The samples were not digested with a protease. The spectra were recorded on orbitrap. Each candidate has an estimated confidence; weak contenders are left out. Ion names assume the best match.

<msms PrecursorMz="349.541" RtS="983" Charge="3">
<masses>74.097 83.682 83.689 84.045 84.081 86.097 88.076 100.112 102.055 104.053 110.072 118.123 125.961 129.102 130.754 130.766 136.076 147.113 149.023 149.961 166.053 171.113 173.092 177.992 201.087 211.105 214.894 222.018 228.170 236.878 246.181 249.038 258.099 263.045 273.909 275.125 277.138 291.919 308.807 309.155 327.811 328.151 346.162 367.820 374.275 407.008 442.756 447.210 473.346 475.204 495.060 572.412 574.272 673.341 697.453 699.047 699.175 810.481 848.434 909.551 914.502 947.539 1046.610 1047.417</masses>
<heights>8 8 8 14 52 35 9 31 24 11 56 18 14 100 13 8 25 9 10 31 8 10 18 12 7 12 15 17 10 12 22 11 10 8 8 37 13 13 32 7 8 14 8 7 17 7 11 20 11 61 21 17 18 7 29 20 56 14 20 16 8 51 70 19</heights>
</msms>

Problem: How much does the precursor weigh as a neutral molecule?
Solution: Mass (neutral) 1045.601 Da, computed as (m/z − 1.00728) × 3.

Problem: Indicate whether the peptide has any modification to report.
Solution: No modifications to list.

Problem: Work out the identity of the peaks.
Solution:
immonium E-H2O	84.05
immonium K-NH3	84.08
immonium E	102.06
immonium H	110.07
y2-H2O	228.17
y2	246.18
b2	275.13
b3-H2O	328.15
b3	346.16
y3	374.28
a4	447.21
y4	473.35
b4	475.20
y5	572.41
b5	574.27
b6	673.34
y8	909.55
prec	1046.61

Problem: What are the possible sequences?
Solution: HHAEVVKKV, probability 99%

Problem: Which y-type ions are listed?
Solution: y2, y3, y4, y5 and y8.

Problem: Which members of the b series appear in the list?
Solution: b2, b3, b4, b5 and b6.

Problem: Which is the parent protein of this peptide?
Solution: Large ribosomal subunit protein bL21m (MRPL21, Q7Z2W9), residues 75 to 83.

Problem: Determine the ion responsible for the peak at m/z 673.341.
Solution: The peak at m/z 673.341 belongs to b6, i.e. the first 6 residues (HHAEVV), charge 1+.